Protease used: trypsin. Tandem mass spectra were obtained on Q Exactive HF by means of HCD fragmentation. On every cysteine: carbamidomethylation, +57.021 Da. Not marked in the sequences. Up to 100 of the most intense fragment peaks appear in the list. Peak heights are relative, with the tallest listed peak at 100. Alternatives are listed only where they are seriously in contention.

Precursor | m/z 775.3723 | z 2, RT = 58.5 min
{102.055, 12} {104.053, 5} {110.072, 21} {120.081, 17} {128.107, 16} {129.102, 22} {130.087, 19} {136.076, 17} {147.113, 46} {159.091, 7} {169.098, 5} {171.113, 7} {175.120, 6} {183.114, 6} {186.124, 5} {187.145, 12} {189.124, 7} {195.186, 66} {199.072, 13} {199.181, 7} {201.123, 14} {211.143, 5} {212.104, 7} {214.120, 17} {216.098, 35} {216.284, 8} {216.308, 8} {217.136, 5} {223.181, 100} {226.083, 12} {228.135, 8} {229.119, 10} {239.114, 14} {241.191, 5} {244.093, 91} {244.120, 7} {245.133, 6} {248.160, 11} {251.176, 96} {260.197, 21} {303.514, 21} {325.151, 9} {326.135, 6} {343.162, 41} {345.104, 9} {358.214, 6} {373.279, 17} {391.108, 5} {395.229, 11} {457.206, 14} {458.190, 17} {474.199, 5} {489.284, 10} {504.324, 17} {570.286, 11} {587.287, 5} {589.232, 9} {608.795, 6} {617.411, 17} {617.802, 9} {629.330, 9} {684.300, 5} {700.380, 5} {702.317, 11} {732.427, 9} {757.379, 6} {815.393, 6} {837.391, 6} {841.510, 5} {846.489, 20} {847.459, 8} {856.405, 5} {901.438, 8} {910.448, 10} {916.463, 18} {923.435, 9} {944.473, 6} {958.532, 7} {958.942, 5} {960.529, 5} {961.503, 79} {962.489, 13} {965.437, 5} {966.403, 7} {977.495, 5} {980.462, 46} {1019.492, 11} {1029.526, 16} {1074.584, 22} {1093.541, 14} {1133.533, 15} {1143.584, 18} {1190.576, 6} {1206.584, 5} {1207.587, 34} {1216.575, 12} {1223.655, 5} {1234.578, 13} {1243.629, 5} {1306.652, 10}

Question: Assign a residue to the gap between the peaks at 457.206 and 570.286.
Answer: The spacing comes out at 113.080. That corresponds to leucine or isoleucine (L/I), residue mass 113.084.

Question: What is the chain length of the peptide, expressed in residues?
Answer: 13 amino acid residues.

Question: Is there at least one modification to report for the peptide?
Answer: Yes. The peptide carries the following: oxidation on M8.

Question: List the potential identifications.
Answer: NEVNLGFM(ox)SFFTK
ID confidence: high, 99%

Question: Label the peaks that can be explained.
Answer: 147.113: y1 +K | 248.160: y2 +T | 395.229: y3 +F | 629.330: y5 +SF | 923.435: y7 +FM(ox) | 980.462: y8 +G | 1093.541: y9 +L | 1207.587: y10 +N | 1306.652: y11 +V | 244.093: b2 +NE | 343.162: b3 +V | 457.206: b4 +N | 570.286: b5 +L | 129.102: y1-H2O | 130.087: y1-NH3 | 916.463: y8-CH4SO | 1143.584: y10-CH4SO | 226.083: b2-H2O | 325.151: b3-H2O | 326.135: b3-NH3 | 216.098: a2 | 102.055: immonium E | 104.053: immonium M | 120.081: immonium F

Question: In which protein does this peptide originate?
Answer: Dihydrolipoyllysine-residue succinyltransferase component of 2-oxoglutarate dehydrogenase complex (odhB, A0ABT6TBZ3, Cohnella hashimotonis), residues 241 to 253.

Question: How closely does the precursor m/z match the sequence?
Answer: The m/z should be 775.3714 in theory, so the error is +1.1 ppm.

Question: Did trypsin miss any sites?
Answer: None.